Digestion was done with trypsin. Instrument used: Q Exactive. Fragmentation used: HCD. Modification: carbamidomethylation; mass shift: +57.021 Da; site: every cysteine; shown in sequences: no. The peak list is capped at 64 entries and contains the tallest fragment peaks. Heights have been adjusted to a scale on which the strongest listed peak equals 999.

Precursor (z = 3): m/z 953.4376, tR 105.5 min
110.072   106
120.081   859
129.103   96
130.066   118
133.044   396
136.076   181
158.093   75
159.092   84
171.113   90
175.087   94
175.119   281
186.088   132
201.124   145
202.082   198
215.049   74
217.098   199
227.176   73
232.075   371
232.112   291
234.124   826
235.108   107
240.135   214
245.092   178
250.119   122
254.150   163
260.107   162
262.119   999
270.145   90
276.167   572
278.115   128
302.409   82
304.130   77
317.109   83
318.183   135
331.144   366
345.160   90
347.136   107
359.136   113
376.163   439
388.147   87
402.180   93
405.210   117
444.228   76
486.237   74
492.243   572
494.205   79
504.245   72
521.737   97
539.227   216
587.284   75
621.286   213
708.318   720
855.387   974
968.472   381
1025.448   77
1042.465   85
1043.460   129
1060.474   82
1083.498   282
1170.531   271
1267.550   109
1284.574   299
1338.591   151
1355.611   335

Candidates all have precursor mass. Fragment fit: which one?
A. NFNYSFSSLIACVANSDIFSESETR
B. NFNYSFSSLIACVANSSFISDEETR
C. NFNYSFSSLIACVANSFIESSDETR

A
Matches among the b and y ions: 16 for A, 11 for B and 11 for C.

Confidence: 0.99
Identified fragments: 120.081 = immonium F, 133.044 = immonium C(cam), 136.076 = immonium Y, 158.093 = y1-NH3, 171.113 = int(VA), 175.119 = y1, 186.088 = int(AN), 201.124 = int(SL), 202.082 = int(NS), 217.098 = int(SF-H2O), 227.176 = int(LI), 232.075 = int(AC), 232.112 = int(CV-CO), 234.124 = a2, 235.108 = int(SF), 245.092 = b2-NH3, 250.119 = int(NY-CO), 260.107 = int(CV), 262.119 = b2, 276.167 = y2, 278.115 = int(NY), 317.109 = int(NSD), 331.144 = int(ACV), 345.160 = int(IAC), 359.136 = b3-NH3, 376.163 = b3, 388.147 = int(ANSD), 402.180 = int(ACVA), 405.210 = y3, 444.228 = int(IACV), 492.243 = y4, 539.227 = b4, 621.286 = y5, 708.318 = y6, 855.387 = y7, 968.472 = y8, 1042.465 = b9-H2O, 1043.460 = b9-NH3, 1060.474 = b9, 1083.498 = y9, 1170.531 = y10, 1267.550 = y11-NH3, 1284.574 = y11, 1338.591 = y12-NH3, 1355.611 = y12